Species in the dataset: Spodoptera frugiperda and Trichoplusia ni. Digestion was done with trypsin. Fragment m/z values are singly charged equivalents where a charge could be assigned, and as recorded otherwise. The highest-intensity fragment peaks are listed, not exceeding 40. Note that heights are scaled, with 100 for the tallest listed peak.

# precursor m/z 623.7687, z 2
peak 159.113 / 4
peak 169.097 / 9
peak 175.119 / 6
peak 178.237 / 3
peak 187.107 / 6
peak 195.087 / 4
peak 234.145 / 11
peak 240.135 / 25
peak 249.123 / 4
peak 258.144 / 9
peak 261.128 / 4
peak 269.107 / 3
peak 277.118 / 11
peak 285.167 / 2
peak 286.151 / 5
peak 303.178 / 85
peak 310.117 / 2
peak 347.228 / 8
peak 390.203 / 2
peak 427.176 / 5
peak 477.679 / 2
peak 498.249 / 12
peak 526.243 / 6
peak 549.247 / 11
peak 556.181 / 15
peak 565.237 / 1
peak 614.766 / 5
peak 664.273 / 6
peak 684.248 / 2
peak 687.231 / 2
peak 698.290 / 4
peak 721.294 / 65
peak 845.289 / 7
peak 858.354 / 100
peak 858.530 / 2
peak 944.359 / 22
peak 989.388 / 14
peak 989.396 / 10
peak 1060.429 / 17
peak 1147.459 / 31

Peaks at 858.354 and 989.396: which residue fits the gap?
gap=131.042; residue=methionine (M); residue mass=131.040

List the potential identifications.
VSAMHGDMDQR
Probability: 0.99

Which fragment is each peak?
* 858.354 = y(7)
* 303.178 = y(2)
* 721.294 = y(6)
* 1147.459 = y(10)
* 240.135 = b(3)-H2O
* 944.359 = b(9)
* 1060.429 = y(9)
* 498.249 = a(5)
* 549.247 = y(4)
* 989.396 = y(8)
* 258.144 = b(3)
* 169.097 = b(2)-H2O
* 175.119 = y(1)
* 664.273 = y(5)
* 526.243 = b(5)
* 187.107 = b(2)
* 614.766 = p-H2O++
* 427.176 = int(SAMH)
* 286.151 = y(2)-NH3
* 159.113 = a(2)
* 698.290 = b(7)
* 195.087 = int(HG)
* 269.107 = int(MH)
* 285.167 = y(2)-H2O

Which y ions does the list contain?
y1, y2, y4, y5, y6, y7, y8, y9 and y10.

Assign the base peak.
m/z 858.354 represents y(7), namely the last 7 residues (HGDMDQR), charge 1+.

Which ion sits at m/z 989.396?
What appears at m/z 989.396 is y(8), namely the last 8 residues (MHGDMDQR), charge 1+.

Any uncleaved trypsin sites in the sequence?
No missed sites.